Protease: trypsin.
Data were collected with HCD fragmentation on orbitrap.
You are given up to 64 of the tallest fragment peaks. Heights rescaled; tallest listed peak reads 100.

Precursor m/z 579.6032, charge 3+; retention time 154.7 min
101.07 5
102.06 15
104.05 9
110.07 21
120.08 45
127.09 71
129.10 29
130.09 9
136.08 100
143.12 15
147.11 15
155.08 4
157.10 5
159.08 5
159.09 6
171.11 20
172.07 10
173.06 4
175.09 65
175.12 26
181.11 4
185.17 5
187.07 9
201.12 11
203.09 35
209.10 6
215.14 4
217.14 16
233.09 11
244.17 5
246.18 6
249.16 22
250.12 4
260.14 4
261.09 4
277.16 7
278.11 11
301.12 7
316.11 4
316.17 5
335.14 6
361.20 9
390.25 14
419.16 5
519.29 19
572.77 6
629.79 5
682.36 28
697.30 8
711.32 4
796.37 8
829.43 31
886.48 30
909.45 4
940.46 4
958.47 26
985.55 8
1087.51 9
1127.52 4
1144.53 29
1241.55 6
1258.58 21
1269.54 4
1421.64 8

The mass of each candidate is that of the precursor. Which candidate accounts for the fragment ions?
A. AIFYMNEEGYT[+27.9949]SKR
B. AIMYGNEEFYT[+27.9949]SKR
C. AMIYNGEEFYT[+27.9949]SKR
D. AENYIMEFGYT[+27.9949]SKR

C, namely AMIYNGEEFYT[+27.9949]SKR.

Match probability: 0.85
Assigned peaks: 102.06 E immonium | 104.05 M immonium | 120.08 F immonium | 136.08 Y immonium | 159.08 int(GE-CO) | 172.07 int(NG) | 175.09 a2 | 175.12 y1 | 187.07 int(GE) | 203.09 b2 | 249.16 int(IY-CO) | 250.12 int(YN-CO) | 277.16 int(IY) | 278.11 int(YN) | 301.12 int(NGE) | 316.11 int(GEE) | 316.17 b3 | 335.14 int(YNG) | 390.25 y3 | 519.29 y4 | 572.77 y9++ | 629.79 y10++ | 682.36 y5 | 711.32 y11++ | 829.43 y6 | 940.46 y7-H2O | 958.47 y7 | 1087.51 y8 | 1127.52 y9-NH3 | 1144.53 y9 | 1241.55 y10-NH3 | 1258.58 y10 | 1421.64 y11